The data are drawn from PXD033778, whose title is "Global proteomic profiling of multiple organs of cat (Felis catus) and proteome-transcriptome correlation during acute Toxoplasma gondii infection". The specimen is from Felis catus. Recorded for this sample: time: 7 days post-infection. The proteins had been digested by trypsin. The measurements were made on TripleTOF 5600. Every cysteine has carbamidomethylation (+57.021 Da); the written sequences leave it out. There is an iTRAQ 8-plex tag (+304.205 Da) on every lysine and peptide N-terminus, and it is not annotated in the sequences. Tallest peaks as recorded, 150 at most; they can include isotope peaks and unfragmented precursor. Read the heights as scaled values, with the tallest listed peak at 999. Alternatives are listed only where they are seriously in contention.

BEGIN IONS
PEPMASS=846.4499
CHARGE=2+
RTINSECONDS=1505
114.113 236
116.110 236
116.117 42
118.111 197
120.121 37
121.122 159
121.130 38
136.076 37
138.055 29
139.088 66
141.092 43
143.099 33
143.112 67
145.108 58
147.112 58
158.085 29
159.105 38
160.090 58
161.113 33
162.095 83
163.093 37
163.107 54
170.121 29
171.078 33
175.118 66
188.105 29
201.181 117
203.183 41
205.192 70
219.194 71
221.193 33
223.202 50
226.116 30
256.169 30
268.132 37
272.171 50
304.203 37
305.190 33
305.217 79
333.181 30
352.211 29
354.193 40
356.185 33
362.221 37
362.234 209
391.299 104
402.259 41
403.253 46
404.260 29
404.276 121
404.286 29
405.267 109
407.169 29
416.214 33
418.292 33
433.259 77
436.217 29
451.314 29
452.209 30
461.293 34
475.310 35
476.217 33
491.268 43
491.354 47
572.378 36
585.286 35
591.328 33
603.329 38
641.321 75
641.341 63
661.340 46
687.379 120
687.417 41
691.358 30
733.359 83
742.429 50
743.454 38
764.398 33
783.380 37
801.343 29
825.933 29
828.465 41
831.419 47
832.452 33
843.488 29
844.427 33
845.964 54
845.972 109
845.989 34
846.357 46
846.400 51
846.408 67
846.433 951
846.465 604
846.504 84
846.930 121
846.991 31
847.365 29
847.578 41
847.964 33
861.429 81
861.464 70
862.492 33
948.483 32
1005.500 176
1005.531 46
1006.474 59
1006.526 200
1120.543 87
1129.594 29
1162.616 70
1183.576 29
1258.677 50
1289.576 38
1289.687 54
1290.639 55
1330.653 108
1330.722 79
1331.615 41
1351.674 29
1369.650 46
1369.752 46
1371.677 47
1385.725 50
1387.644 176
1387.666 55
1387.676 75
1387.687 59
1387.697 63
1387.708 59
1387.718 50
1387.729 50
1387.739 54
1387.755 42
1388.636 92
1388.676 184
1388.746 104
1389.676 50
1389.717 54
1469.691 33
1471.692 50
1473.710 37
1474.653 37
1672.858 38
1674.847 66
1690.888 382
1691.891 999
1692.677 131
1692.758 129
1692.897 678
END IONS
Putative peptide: GPLDGSPYAQVQR (90%)
Modifications: only the fixed ones
Calculated monoisotopic mass: 1690.8945 Da
Intensity explained: 30%
Backbone bonds with an ion: 10 of 12
Protein match: Tensin 2 (TNS2, A0ABI8AMF4)
Protein positions: 591-603
Explained peaks:
175.118 → y1 +R
764.398 → y6
861.464 → y7 +P
948.483 → y8 +S
1005.500 → y9 +G
1120.543 → y10 +D
1330.653 → y12 +PL
362.234 → b1 +G
572.378 → b3 +PL
1162.616 → b9
1290.639 → b10 +Q
1389.717 → b11 +V
844.427 → y7-NH3
1691.891 → prec
136.076 → imm(Y)
114.113 → reporter ion
116.110 → reporter ion
116.117 → reporter ion
118.111 → reporter ion
120.121 → reporter ion
121.122 → reporter ion
1692.897 → prec iso1